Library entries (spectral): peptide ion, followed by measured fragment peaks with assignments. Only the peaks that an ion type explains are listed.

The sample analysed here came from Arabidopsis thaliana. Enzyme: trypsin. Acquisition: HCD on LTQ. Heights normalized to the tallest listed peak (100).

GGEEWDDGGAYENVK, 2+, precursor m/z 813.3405
(102.06 | 37) (imm E)
(115.05 | 62) (b(2))
(129.10 | 14) (y(1)-H2O)
(130.09 | 16) (y(1)-NH3)
(136.08 | 16) (imm Y)
(147.11 | 31) (y(1))
(159.09 | 38) (imm W)
(187.07 | 23) (int. GE)
(216.10 | 12) (a(3))
(241.08 | 31) (int. EE-H2O)
(244.09 | 79) (b(3))
(246.18 | 16) (y(2))
(259.09 | 48) (int. EE)
(345.14 | 17) (a(4))
(355.12 | 15) (b(4)-H2O)
(360.22 | 45) (y(3))
(373.13 | 53) (b(4))
(489.27 | 31) (y(4))
(531.22 | 25) (a(5))
(559.21 | 24) (b(5))
(618.76 | 9) (y(11)-NH3²⁺)
(652.33 | 32) (y(5))
(723.36 | 17) (y(6))
(780.38 | 25) (y(7))
(837.41 | 64) (y(8))
(952.43 | 57) (y(9))
(1049.45 | 10) (y(10)-H2O)
(1067.46 | 100) (y(10))
(1253.54 | 51) (y(11))
How sure: 99%

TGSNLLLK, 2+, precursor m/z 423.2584
(129.10 | 100) (y(1)-H2O)
(130.09 | 48) (y(1)-NH3)
(131.08 | 22) (a(2))
(147.11 | 95) (y(1))
(159.08 | 25) (b(2))
(260.20 | 19) (y(2))
(373.28 | 10) (y(3))
(687.44 | 19) (y(6))
(744.46 | 25) (y(7))
How sure: 99%